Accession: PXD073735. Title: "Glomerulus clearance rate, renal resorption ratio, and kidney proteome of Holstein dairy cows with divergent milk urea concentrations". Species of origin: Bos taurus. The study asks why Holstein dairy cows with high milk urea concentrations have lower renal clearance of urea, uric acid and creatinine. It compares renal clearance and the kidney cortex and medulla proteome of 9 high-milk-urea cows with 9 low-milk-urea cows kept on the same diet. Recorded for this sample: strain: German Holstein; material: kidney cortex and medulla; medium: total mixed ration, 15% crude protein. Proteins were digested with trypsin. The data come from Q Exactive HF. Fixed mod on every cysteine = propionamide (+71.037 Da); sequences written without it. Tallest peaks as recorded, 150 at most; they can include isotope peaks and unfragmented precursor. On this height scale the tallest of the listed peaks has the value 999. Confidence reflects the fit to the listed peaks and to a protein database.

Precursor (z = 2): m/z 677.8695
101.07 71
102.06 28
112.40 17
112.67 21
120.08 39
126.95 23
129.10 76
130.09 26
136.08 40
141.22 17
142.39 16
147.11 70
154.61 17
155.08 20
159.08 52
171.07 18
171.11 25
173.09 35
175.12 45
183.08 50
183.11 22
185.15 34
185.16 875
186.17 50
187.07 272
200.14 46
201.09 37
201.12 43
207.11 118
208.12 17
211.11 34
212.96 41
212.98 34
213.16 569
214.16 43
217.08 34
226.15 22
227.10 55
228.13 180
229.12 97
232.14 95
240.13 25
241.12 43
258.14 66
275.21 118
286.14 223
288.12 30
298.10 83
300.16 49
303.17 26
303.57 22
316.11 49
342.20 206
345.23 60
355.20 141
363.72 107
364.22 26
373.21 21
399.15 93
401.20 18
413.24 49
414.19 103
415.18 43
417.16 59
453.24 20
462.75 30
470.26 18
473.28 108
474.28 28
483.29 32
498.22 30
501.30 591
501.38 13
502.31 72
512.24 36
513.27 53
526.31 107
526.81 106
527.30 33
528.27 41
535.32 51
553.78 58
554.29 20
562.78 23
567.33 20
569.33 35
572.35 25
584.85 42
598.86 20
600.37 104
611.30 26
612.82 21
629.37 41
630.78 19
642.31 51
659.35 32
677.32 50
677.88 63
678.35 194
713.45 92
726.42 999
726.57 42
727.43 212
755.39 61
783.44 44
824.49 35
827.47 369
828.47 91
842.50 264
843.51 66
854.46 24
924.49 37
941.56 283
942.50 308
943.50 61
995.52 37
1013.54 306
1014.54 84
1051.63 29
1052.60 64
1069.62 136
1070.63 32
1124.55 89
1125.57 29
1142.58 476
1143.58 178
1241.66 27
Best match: IVEADTPGVQIGR [high]
Modified residues: none
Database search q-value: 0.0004
Protein: Medium-chain specific acyl-CoA dehydrogenase, mitochondrial (ACADM, Q3SZB4)
Residues: 223-235
Taxon: Bos taurus
Identified fragments: [(101.07, "Q immonium"), (102.06, "E immonium"), (155.08, "internal PG"), (159.08, "internal AD-CO"), (171.11, "internal IG"), (173.09, "internal EA-CO"), (175.12, "y1"), (183.08, "internal EA-H2O"), (185.16, "a2"), (186.17, "a2 isotope"), (187.07, "internal AD"), (200.14, "internal VQ-CO"), (201.09, "internal EA"), (201.12, "internal VE-CO"), (211.11, "internal VE-H2O"), (213.16, "b2"), (214.16, "b2 isotope"), (217.08, "internal DT"), (228.13, "internal VQ"), (229.12, "internal VE"), (232.14, "y2"), (288.12, "internal ADT"), (298.10, "internal EAD-H2O"), (300.16, "internal VEA"), (316.11, "internal EAD"), (342.20, "b3"), (345.23, "y3"), (355.20, "internal TPGV"), (363.72, "y7(2+)"), (364.22, "y7(2+) isotope"), (413.24, "b4"), (415.18, "internal VEAD"), (417.16, "internal EADT"), (462.75, "y9-H2O(2+)"), (473.28, "y4"), (474.28, "y4 isotope"), (528.27, "b5"), (572.35, "y5"), (611.30, "b6-H2O"), (612.82, "y12-NH3(2+)"), (629.37, "y6"), (677.88, "prec(2+)"), (726.42, "y7"), (727.43, "y7 isotope"), (827.47, "y8"), (828.47, "y8 isotope"), (924.49, "y9-H2O"), (942.50, "y9"), (943.50, "y9 isotope"), (1013.54, "y10"), (1014.54, "y10 isotope"), (1142.58, "y11"), (1143.58, "y11 isotope")]